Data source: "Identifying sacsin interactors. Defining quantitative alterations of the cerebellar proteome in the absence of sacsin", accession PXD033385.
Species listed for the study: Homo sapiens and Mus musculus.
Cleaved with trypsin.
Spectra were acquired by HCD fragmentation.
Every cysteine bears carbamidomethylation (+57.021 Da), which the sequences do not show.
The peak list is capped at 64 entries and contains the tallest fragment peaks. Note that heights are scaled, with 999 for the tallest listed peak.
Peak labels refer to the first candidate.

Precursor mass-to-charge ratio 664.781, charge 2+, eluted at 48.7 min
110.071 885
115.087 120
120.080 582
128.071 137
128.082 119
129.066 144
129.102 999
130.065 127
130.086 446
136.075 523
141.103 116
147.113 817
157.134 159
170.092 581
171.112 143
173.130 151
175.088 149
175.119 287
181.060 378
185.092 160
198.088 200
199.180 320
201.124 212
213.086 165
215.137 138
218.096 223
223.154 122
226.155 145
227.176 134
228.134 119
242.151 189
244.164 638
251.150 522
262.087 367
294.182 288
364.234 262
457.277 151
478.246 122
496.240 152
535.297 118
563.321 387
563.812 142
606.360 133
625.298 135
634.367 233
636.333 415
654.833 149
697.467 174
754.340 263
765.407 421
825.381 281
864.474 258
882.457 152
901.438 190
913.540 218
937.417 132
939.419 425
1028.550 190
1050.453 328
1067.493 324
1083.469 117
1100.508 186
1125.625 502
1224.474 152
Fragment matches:
| m/z | ion |
|---|---|
| 147.113 | y1 +K |
| 294.182 | y2 +F |
| 625.298 | y4 +EW[+15.9949] |
| 754.340 | y5 +E |
| 825.381 | y6 +A |
| 939.419 | y7 +N |
| 262.087 | b2 +NM[+15.9949] |
| 129.102 | y1-H2O |
| 130.086 | y1-NH3 |
| 478.246 | y3-H2O |
| 1050.453 | y8-NH3 |
| 198.088 | b2-CH4SO |
| 120.080 | F immonium |
Proposed peptide: NM[+15.9949]QNAEEW[+15.9949]FK
Confidence: 0.75
Other possibilities: something else 0.25
Neutral mass: 1327.547 Da